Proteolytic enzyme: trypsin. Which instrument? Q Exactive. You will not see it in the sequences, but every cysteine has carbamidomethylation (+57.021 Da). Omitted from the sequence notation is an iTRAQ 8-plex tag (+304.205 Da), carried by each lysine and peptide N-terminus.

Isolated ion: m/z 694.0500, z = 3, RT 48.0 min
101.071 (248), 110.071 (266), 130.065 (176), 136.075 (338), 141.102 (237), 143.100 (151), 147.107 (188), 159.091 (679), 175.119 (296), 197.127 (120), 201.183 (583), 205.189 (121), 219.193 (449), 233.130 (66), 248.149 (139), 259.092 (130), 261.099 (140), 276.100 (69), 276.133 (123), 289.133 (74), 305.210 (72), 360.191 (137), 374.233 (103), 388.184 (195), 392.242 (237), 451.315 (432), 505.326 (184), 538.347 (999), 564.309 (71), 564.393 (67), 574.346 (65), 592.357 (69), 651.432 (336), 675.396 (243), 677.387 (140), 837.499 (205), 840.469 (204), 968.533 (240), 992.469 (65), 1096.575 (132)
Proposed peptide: SLSTFQQM[+15.9949]WISK [strong, 95%]
Mods: oxidation on M8
Chemical formula: C80[13C]14H150N22[15N]2O26S
Theoretical neutral mass: 2079.1284 Da
Precursor mass error: -0.1 ppm
Protein: Actin, cytoplasmic 1 (actb, P83751)
Position in protein: 348-359
Peptide ends: one end was not made by the enzyme
Annotation: 101.071: imm. Q, 159.091: imm. W, 276.100: internal QM[+15.9949], 276.133: internal FQ, 305.210: tag ion, 392.242: b1, 451.315: y1, 505.326: b2, 538.347: y2, 574.346: b3-H2O, 592.357: b3, 651.432: y3, 675.396: b4-H2O, 837.499: y4, 840.469: b5, 968.533: b6, 1096.575: b7